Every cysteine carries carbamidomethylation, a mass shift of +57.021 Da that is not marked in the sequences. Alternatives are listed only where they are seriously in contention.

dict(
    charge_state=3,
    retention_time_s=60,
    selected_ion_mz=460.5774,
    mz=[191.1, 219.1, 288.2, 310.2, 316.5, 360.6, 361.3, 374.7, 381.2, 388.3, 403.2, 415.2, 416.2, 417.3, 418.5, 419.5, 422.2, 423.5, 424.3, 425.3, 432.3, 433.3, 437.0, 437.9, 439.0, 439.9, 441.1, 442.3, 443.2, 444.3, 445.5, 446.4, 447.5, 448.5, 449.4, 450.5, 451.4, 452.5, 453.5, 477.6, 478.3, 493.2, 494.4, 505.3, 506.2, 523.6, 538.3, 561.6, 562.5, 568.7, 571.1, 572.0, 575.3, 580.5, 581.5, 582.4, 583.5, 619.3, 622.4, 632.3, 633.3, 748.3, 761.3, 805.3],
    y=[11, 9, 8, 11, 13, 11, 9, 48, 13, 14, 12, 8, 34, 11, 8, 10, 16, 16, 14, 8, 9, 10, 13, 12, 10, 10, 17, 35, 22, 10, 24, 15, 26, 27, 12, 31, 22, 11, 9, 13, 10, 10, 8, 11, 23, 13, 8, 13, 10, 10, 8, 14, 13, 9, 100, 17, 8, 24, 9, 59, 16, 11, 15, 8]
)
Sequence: DKVYLEGLWEK, probability 0.99
Modified residues: none; Elemental formula: C65H98N14O19; Calculated monoisotopic mass: 1378.7133 Da; Explained intensity: 25%; Bonds covered: 5 of 10; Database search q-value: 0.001; Stretches of unproven order: D1-K2, V3-Y4, L8-K11
Explained peaks: 575.3 -> y4, 632.3 -> y5, 761.3 -> y6, 381.2 -> y6²⁺, 568.7 -> y9²⁺, 506.2 -> b4, 619.3 -> b5, 310.2 -> b5²⁺, 748.3 -> b6, 374.7 -> b6²⁺, 805.3 -> b7, 403.2 -> b7²⁺, 633.3 -> y5+i

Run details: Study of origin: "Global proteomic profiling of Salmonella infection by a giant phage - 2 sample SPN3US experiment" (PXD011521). Proteolytic enzyme: trypsin. Recorded on LTQ Orbitrap Velos. The fragment scans are low resolution (about ±0.5 m/z).